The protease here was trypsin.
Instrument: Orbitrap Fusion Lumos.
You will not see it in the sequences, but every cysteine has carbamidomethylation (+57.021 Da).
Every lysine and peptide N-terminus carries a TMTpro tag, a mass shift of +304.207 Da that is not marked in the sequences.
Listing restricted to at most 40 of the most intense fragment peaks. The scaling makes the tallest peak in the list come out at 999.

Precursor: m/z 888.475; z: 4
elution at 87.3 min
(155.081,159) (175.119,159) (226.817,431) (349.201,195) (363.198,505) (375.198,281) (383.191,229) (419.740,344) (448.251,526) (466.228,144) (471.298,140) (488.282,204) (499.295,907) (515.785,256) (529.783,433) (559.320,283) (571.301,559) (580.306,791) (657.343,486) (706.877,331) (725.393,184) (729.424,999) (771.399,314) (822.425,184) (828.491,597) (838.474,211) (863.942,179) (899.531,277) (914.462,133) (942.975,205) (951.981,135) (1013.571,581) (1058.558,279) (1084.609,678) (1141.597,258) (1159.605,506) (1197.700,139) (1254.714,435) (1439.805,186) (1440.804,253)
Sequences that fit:
  GHPEIGYTPGVETTTGPLGQGLANAVGLAIAER (0.99)
Modified residues: only the fixed ones | Chemical formula: C150[13C]7H253N41[15N]2O50 | Calculated monoisotopic mass: 3549.8752 Da | Intensity explained: 87% | Bond coverage: 21 of 32 | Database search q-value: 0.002 | Measured neutral mass: 3549.871 Da | Cleavage: one end was not made by the enzyme
Fragment annotation:
PG internal: 155.081
y1: 175.119
b4 2+: 363.198
y3: 375.198
PGVE internal: 383.191
b5 2+: 419.740
b6 2+: 448.251
a2: 471.298
y4: 488.282
b2: 499.295
b7 2+: 529.783
y5: 559.320
b8-H2O 2+: 571.301
b8 2+: 580.306
b10 2+: 657.343
b11 2+: 706.877
b4: 725.393
y7: 729.424
b12 2+: 771.399
y8: 828.491
b5: 838.474
y9: 899.531
y10: 1013.571
b7: 1058.558
y11: 1084.609
b8-H2O: 1141.597
b8: 1159.605
y12: 1197.700
y13: 1254.714
y15: 1439.805
y15 isotope: 1440.804